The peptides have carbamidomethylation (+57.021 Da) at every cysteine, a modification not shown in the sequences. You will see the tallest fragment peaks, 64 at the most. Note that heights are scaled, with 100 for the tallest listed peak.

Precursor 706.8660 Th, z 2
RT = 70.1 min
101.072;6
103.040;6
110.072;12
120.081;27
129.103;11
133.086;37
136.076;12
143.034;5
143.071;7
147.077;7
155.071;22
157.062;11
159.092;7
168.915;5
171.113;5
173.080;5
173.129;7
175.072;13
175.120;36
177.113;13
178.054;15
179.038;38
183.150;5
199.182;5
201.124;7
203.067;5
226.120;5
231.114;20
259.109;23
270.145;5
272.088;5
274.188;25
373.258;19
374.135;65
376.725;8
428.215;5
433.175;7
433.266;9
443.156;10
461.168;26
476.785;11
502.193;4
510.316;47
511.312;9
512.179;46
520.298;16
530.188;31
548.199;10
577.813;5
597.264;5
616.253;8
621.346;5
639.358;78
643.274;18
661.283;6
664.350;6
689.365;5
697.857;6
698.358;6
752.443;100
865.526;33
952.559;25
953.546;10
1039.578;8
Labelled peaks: y1 (175.120); y2 (274.188); y3 (373.258); y4 (510.316); y5 (639.358); y6 (752.443); y6^2 (376.725); y7 (865.526); y7^2 (433.266); y8 (952.559); y8^2 (476.785); y9^2 (520.298); y10^2 (577.813); b2 (259.109); b3 (374.135); b4 (461.168); b5 (548.199); b6 (661.283); y5-H2O (621.346); b4-H2O (443.156); b5-H2O (530.188); b6-H2O (643.274); a2 (231.114); a4 (433.175); precursor-H2O^2 (697.857); internal SS-CO (147.077); internal SS-H2O (157.062); internal SI-CO (173.129); internal SS (175.072); internal SI (201.124); internal DS (203.067); imm(Q) (101.072); imm(H) (110.072); imm(F) (120.081); precursor-H2O^2 isotope (698.358)
Interpretation: (-17.03)-QFDSSIIEHVVR (0.99)
Mods: cyclisation to pyroglutamate on the N-terminus; Theoretical neutral mass: 1411.7096 Da; Precursor mass error: +5.6 ppm; Share of listed intensity explained: 70%; Bonds covered: 10 of 11; Neutral mass: 1411.717 Da; Residues whose order the peaks leave open: Q1-F2

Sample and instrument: Digestion was done with trypsin. Acquisition: HCD on Q Exactive.